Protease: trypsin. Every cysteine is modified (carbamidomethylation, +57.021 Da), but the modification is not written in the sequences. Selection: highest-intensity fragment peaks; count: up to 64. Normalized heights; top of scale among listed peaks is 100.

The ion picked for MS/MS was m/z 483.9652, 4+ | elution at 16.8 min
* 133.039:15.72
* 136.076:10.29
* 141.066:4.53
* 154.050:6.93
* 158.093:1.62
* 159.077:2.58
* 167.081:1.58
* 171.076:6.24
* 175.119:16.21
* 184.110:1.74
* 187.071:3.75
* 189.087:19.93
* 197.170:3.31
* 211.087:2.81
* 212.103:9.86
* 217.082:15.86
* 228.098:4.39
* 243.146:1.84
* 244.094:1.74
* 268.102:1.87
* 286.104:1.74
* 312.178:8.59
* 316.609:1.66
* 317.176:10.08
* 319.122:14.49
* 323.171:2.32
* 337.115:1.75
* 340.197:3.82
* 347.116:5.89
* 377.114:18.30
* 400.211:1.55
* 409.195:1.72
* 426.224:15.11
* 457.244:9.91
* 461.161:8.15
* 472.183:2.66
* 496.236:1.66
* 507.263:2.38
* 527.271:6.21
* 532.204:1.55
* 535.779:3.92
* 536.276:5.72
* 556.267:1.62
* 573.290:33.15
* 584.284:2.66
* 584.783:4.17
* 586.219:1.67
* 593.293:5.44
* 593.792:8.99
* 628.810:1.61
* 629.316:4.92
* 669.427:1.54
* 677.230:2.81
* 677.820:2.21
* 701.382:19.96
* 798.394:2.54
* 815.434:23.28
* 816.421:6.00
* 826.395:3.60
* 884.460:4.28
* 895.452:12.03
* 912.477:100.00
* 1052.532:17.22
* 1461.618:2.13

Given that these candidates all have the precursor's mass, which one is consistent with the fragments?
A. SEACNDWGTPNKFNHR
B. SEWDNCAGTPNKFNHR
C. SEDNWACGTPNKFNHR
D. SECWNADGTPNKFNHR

Candidate D.

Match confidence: 99%
Peaks accounted for: GT-18 internal 141.066; y1-17 158.093; GT internal 159.077; y1 175.119; PN-28 internal 184.110; AD internal 187.071; a2 189.087; PN internal 212.103; b2 217.082; NK internal 243.146; ADG internal 244.094; y2 312.178; CW-28 internal 319.122; PNK internal 340.197; CW internal 347.116; b3 377.114; y3-17 409.195; y3 426.224; CWN internal 461.161; y8^2 507.263; y9-17^2 527.271; y9^2 535.779; y4-17 556.267; y4 573.290; y10-18^2 584.284; y10-17^2 584.783; y10^2 593.293; y11^2 628.810; b5 677.230; y5 701.382; y6-17 798.394; y6 815.434; y7-17 895.452; y7 912.477; y9-18 1052.532